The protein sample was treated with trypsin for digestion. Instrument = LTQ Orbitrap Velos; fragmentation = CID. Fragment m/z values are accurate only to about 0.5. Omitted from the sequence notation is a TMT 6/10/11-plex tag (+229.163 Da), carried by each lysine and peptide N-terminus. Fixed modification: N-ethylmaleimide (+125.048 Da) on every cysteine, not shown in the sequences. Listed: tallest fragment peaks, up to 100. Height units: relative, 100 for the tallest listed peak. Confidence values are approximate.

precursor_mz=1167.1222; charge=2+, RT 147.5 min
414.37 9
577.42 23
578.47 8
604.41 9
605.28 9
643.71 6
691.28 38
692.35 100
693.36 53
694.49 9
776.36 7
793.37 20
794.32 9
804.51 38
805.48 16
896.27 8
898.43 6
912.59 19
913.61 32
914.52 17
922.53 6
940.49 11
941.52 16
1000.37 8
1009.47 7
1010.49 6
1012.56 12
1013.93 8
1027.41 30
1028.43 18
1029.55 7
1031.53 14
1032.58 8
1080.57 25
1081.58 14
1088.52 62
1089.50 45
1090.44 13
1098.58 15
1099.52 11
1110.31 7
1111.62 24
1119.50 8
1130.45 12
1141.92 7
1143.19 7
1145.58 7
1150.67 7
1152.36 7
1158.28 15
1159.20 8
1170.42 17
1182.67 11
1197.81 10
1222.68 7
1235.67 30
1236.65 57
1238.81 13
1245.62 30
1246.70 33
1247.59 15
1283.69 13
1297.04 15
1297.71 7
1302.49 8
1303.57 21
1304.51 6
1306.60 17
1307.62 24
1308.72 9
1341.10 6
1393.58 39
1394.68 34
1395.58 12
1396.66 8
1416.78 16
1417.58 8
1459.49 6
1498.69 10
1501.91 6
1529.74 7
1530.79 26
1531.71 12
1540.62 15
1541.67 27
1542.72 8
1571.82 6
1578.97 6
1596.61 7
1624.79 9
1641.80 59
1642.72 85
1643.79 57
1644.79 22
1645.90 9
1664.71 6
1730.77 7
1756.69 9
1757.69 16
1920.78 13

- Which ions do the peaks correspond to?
  414.37,b2
577.42,b3
578.47,b3 iso1
604.41,y2
691.28,y3
692.35,b4
693.36,b4 iso1
776.36,b5-NH3
793.37,b5
794.32,b5 iso1
804.51,y4
805.48,y4 iso1
922.53,b6-H2O
940.49,b6
1009.47,b7-H2O
1027.41,b7
1028.43,b7 iso1
1031.53,y6
1032.58,y6 iso1
1080.57,b8-H2O
1081.58,b8-H2O iso1
1088.52,y7
1089.50,y7 iso1
1098.58,b8
1099.52,b8 iso1
1158.28,p-H2O²⁺
1235.67,y8
1245.62,b9
1302.49,b10
1306.60,y9
1393.58,y10
1394.68,y10 iso1
1416.78,b11
1417.58,b11 iso1
1529.74,b12
1540.62,y11
1624.79,b13-H2O or y12-NH3
1641.80,y12
1642.72,b13
1643.79,b13 iso1
1756.69,y13

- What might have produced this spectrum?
  ALYDTFSAFGNILSCK, 99%

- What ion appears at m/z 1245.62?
  m/z 1245.62 is assigned as b9, that is, the first 9 residues (ALYDTFSAF), charge 1+.